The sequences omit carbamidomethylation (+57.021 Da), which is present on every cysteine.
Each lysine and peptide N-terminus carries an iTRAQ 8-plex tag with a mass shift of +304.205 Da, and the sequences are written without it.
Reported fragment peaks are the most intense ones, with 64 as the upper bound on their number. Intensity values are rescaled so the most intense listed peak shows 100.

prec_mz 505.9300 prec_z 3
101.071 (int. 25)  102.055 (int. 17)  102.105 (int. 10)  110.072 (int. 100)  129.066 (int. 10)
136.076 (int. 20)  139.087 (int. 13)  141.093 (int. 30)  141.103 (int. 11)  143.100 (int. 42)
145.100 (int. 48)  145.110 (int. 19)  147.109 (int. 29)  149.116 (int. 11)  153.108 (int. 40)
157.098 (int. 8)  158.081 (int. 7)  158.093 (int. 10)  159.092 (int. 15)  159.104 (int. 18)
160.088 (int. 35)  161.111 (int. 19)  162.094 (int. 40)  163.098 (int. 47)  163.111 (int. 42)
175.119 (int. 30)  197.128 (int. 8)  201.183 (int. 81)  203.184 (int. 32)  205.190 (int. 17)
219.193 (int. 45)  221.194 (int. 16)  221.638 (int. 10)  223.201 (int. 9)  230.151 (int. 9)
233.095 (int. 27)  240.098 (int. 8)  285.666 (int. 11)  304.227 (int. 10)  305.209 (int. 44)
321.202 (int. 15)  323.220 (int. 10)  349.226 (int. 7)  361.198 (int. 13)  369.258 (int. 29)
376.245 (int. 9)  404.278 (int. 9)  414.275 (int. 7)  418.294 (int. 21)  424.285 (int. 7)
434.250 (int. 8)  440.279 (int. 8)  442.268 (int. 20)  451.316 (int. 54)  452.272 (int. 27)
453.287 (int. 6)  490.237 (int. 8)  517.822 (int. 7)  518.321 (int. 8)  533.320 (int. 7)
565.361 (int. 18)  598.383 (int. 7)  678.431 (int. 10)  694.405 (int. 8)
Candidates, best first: {"HQLEVDEWR": "95%"}
PTMs: only the fixed ones
Formula: C60[13C]7H102N19[15N]O20
Bond coverage: 5 of 8
Protein: RUS family member 1 (RUSF1, Q96GQ5)
Organism: Homo sapiens
Stretches of unproven order: L3-D6
Fragment assignments: 110.072 imm(H) | 305.209 intact tag | 175.119 y1 | 101.071 imm(Q) | 442.268 b1 | 102.055 imm(E) | 159.092 imm(W) | 361.198 y2 | 285.666 b2++ | 158.093 y1-NH3 | 221.638 b1++ | 490.237 y3 | 414.275 a1

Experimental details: Sample: Homo sapiens. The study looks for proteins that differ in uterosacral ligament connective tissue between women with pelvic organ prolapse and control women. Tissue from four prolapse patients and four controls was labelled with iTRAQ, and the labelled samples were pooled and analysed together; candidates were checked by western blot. Sample conditions: material: uterosacral ligament connective tissue. Protein digestion was performed with trypsin. Instrument of acquisition: Q Exactive.